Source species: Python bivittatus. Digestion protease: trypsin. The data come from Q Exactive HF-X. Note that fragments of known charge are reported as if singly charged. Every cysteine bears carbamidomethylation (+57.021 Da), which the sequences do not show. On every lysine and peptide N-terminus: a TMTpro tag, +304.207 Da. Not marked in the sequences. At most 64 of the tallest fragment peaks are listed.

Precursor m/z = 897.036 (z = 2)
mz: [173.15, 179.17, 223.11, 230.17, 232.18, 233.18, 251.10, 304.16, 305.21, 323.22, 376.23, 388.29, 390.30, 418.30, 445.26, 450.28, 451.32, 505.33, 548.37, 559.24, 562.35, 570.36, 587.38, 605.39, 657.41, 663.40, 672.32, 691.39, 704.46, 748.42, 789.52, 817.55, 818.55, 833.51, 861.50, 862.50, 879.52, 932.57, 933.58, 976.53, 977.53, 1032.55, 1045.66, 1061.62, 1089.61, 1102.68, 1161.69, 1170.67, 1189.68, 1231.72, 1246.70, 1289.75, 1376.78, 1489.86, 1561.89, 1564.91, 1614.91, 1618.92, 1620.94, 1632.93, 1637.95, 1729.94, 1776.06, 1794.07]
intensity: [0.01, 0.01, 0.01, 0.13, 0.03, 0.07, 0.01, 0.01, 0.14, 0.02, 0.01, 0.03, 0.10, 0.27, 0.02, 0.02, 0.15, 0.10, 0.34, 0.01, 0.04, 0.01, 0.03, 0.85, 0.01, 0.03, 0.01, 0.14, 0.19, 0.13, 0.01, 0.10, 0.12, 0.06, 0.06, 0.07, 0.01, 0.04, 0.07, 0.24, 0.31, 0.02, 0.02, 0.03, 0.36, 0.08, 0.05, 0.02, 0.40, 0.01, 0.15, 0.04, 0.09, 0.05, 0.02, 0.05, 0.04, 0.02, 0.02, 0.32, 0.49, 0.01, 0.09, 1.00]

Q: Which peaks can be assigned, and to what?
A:
- y1, 451.32
- y2, 548.37
- y3, 605.39
- y4, 704.46
- y5, 817.55
- y6, 932.57
- y7, 1045.66
- y8, 1102.68
- y9, 1231.72
- b1, 418.30
- b2, 505.33
- b3, 562.35
- b4, 691.39
- b5, 748.42
- b6, 861.50
- b7, 976.53
- b8, 1089.61
- y3-18, 587.38
- b9-18, 1170.67
- a1, 390.30
- a4, 663.40
- a6, 833.51
- a8, 1061.62
- tag ion, 305.21
- b6 13C, 862.50

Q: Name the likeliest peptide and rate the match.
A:
* LSGEGIDLVGPK [0.99]

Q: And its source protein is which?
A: LOW QUALITY PROTEIN: neuroblast differentiation-associated protein AHNAK-like (LOC103063636, A0A9F5N5L0), residues 3438 to 3449.